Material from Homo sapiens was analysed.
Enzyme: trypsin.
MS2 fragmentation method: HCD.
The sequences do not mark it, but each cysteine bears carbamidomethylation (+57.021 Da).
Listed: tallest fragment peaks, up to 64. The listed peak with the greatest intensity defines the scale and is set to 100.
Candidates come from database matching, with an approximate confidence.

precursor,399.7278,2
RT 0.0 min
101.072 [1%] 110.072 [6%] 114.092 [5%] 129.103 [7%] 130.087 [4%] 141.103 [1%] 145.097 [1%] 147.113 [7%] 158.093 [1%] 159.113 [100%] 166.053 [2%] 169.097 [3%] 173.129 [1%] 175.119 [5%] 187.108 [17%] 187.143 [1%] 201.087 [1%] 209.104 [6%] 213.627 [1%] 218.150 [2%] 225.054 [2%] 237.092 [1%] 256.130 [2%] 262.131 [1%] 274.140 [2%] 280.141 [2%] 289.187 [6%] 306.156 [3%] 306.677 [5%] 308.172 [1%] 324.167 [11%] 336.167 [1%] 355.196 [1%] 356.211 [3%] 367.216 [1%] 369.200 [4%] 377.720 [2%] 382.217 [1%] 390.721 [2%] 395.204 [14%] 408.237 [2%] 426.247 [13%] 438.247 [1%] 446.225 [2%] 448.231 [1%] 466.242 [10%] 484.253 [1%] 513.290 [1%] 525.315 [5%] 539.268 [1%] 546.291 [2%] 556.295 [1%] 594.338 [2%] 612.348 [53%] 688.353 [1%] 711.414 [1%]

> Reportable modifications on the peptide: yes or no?
No, there is none to report.

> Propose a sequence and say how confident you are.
{"SVSVHAAK": 0.99}

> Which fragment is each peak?
mz,ion
147.113,y1
218.150,y2
289.187,y3
426.247,y4
213.627,y4 2+
525.315,y5
612.348,y6
306.677,y6 2+
711.414,y7
356.211,y7 2+
187.108,b2
274.140,b3
129.103,y1-H2O
130.087,y1-NH3
408.237,y4-H2O
594.338,y6-H2O
169.097,b2-H2O
256.130,b3-H2O
355.196,b4-H2O
159.113,a2
390.721,p-H2O 2+
209.104,internal HA
280.141,internal HAA
306.156,internal SVH-H2O
308.172,internal VHA
324.167,internal SVH
395.204,internal SVHA
110.072,immonium H

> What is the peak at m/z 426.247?
You are looking at y4 at m/z 426.247, which corresponds to the last 4 residues (HAAK), charge 1+.

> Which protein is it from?
MICOS complex subunit MIC27 (APOOL, Q6UXV4), residues 20 to 27.